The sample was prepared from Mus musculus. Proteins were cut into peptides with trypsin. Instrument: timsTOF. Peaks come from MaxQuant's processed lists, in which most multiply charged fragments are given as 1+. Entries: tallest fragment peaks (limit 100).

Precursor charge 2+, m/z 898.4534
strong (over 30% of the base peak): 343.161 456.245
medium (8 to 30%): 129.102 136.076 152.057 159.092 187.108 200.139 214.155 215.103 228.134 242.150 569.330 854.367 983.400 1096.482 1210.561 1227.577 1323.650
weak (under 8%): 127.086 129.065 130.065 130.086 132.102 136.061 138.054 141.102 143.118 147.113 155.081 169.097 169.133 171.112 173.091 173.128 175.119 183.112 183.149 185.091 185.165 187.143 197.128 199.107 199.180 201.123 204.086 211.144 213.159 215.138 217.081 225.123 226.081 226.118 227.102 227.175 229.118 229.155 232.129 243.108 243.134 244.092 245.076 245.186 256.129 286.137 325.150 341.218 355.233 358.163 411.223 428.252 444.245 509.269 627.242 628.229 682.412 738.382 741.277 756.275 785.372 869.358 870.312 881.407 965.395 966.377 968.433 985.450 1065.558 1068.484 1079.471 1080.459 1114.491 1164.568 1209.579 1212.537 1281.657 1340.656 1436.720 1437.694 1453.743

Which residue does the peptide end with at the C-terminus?
It is leucine or isoleucine (L/I).

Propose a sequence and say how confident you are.
DVQIILESC(cam)HNQNLL, 0.99

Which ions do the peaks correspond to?
343.161 (b3) | 456.245 (b4) | 187.108 (a2) | 215.103 (b2) | 1096.482 (y9-H2O) | 242.150 (internal QI) | 569.330 (b5) | 1227.577 (y10) | 200.139 (internal VQ-CO) | 228.134 (internal VQ) | 214.155 (internal QI-CO) | 985.450 (y8) | 1114.491 (y9) | 1340.656 (y11) | 215.138 (internal LE-CO) | 243.134 (internal LE) | 968.433 (y8-NH3) | 245.186 (y2) | 738.382 (y6) | 428.252 (a4) | 227.175 (y2-H2O) | 355.233 (internal QII) | 217.081 (internal ES) | 243.108 (internal NQ) | 682.412 (b6) | 225.123 (internal LE-H2O) | 132.102 (y1) | 341.218 (y3-H2O) | 325.150 (b3-H2O) | 1436.720 (y12-NH3) | 1453.743 (y12)